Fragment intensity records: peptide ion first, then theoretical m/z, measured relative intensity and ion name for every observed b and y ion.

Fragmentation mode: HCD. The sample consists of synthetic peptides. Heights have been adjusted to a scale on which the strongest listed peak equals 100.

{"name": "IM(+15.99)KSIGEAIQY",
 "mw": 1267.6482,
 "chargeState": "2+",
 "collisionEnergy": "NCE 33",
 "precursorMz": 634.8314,
 "masses": [182.08, 261.13, 310.14, 388.20, 389.22, 423.72, 476.25, 480.27, 589.34, 775.40, 846.44, 959.52, 1008.54],
 "heights": [69, 25, 63, 10, 11, 51, 19, 15, 15, 25, 100, 36, 12],
 "ann": ["y1", "b2", "y2", "b7++", "b3", "b8++", "b4", "b9++", "b5", "b7", "b8", "b9", "y9"]}

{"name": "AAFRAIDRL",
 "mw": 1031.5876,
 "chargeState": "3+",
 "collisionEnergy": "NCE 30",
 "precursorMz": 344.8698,
 "masses": [132.10, 143.08, 288.20, 290.15, 315.69, 372.23, 403.23, 445.76, 481.28, 516.31, 587.35],
 "heights": [3, 11, 25, 3, 4, 9, 12, 83, 100, 7, 23],
 "ann": ["y1", "b2", "y2", "b3", "b6++", "y6++", "y3", "y7++", "y8++", "y4", "y5"]}

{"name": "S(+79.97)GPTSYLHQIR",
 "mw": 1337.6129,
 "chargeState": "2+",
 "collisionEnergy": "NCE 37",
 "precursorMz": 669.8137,
 "masses": [175.12, 288.20, 416.26, 458.75, 553.32, 557.80, 586.31, 666.40, 829.47, 916.50, 1017.55],
 "heights": [59, 13, 25, 7, 53, 11, 7, 41, 53, 62, 100],
 "ann": ["y1", "y2", "y3", "y7++", "y4", "y9++", "y10++", "y5", "y6", "y7", "y8"]}

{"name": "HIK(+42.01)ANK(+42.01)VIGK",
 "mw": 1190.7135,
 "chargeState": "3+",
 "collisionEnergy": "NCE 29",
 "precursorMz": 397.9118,
 "masses": [147.11, 159.11, 204.13, 211.13, 251.15, 317.22, 388.72, 421.26, 492.29, 586.39, 606.34, 700.44, 776.44],
 "heights": [48, 2, 100, 6, 32, 73, 47, 31, 19, 18, 24, 6, 17],
 "ann": ["y1", "y3++", "y2", "b3++", "b2", "y3", "b6++", "b3", "b4", "y5", "b5", "y6", "b6"]}

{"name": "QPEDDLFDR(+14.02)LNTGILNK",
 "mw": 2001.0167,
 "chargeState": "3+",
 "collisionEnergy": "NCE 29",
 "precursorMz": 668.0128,
 "masses": [147.11, 226.12, 261.16, 374.24, 521.82, 544.35, 579.34, 645.39, 652.87, 709.41, 759.44, 766.93, 824.44, 871.44, 888.96],
 "heights": [13, 12, 32, 17, 19, 10, 33, 13, 94, 53, 12, 45, 43, 18, 100],
 "ann": ["y1", "b2", "y2", "y3", "y9++", "y5", "y10++", "y6", "y11++", "y12++", "y7", "y13++", "y14++", "b15++", "y15++"]}

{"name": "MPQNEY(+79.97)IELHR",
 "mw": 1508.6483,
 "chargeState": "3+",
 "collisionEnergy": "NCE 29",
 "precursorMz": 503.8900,
 "masses": [156.59, 175.12, 213.13, 277.66, 312.18, 334.20, 425.26, 455.71, 471.20, 520.23, 554.30, 577.26, 600.24, 641.28, 667.39, 689.81, 843.27, 910.42, 956.36, 1039.46, 1085.40, 1153.50],
 "heights": [2, 21, 11, 2, 21, 2, 32, 6, 2, 3, 42, 18, 16, 7, 13, 100, 15, 8, 3, 4, 3, 10],
 "ann": ["y2++", "y1", "y3++", "y4++", "y2", "y5++", "y3", "y6++", "b4", "y7++", "y4", "y8++", "b5", "y9++", "y5", "y10++", "b6", "y6", "b7", "y7", "b8", "y8"]}